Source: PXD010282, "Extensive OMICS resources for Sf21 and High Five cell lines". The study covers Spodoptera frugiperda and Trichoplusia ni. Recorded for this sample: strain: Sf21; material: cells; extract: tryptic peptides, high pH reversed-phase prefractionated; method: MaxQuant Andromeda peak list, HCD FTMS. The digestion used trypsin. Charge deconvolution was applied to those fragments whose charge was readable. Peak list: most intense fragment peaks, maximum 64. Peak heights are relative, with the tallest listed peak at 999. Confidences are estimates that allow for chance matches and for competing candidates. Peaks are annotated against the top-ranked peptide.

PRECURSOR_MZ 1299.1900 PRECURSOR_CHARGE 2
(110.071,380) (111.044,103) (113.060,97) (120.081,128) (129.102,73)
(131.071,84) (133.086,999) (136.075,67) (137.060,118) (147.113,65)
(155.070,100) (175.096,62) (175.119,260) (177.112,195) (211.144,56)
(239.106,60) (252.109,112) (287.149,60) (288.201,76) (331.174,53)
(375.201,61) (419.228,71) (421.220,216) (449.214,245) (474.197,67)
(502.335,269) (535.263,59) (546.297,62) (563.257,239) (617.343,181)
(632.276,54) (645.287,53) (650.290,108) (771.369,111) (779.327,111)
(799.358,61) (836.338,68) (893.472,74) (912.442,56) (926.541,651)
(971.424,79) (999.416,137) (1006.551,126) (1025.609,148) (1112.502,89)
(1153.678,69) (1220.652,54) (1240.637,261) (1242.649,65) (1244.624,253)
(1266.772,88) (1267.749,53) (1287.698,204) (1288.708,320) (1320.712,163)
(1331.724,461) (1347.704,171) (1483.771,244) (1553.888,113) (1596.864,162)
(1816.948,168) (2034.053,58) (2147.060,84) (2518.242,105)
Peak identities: {"175.119": "y1", "546.297": "y5", "617.343": "y6", "926.541": "y9", "1025.609": "y10", "1153.678": "y11", "1266.772": "y12", "1553.888": "y15", "2034.053": "b19-H2O"}
Interpretation: TTIQDQDELSSLLQVPLVAGTVNR
Assignment confidence: good, 90%
Intensity explained: 17%
Bonds covered: 8 of 23
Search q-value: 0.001
Precursor neutral mass: 2596.365 Da